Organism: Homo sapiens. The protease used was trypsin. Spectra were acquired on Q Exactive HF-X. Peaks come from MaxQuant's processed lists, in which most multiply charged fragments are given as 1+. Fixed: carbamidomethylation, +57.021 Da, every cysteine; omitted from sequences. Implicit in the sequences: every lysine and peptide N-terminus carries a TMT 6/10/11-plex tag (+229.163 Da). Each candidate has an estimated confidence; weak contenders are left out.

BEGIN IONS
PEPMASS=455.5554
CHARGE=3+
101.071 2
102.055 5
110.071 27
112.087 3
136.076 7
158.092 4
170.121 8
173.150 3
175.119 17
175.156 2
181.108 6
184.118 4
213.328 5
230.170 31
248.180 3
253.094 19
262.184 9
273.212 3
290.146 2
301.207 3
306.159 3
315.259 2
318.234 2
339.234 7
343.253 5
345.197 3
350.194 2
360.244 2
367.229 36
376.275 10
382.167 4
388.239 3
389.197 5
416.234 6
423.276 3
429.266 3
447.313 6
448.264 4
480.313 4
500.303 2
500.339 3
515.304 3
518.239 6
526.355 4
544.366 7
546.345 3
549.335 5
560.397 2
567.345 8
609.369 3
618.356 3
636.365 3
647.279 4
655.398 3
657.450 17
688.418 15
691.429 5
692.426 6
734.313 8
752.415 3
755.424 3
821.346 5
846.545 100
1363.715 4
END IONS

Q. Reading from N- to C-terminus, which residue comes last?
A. Arginine, written R.

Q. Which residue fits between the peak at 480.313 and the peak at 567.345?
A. Spacing 87.032 -> serine (S), residue mass 87.032.

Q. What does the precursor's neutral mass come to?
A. 1363.644 Da, obtained as 3 × (m/z − 1.00728).

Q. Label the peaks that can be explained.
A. 175.119: y1 | 306.159: y2 | 367.229: b1 | 184.118: b1^2+ | 480.313: b2 | 567.345: b3 | 158.092: y1-NH3 | 389.197: y3-CH4SO | 518.239: y4-CH4SO | 647.279: y5-CH4SO | 734.313: y6-CH4SO | 821.346: y7-CH4SO | 549.335: b3-H2O | 636.365: b4-H2O | 339.234: a1 | 102.055: imm(E) | 110.071: imm(H) | 112.087: imm(R-NH3) | 230.170: intact tag

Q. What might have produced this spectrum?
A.
  HLSSEEM[Oxidation]MR (strong)

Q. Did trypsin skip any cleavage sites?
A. None.